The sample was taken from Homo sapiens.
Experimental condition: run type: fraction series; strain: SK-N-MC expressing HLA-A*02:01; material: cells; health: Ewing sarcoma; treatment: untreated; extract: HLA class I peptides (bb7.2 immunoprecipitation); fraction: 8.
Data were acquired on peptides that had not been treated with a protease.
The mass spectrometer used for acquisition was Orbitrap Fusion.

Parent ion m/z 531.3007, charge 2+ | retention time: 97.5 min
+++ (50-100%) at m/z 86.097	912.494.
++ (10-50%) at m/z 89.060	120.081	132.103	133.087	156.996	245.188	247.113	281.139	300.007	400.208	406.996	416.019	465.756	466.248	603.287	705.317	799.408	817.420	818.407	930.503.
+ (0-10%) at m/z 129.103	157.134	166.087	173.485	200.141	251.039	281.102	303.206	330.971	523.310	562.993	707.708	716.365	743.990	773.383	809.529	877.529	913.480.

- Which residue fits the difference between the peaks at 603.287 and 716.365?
  The match is leucine or isoleucine (L/I): gap 113.078, residue mass 113.084.

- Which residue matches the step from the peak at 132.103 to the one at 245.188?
  The match is leucine or isoleucine (L/I): gap 113.085, residue mass 113.084.

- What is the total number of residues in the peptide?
  The peptide has 9 residues.

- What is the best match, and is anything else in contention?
  VM[+15.9949]LENLTLI
Conf.: 0.99

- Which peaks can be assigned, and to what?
  86.097,imm L/I
132.103,y1
245.188,y2
247.113,b2
603.287,b5
716.365,b6
799.408,b7-H2O
817.420,b7
912.494,b8-H2O
913.480,b8-NH3
930.503,b8

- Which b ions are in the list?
  b2, b5, b6, b7 and b8.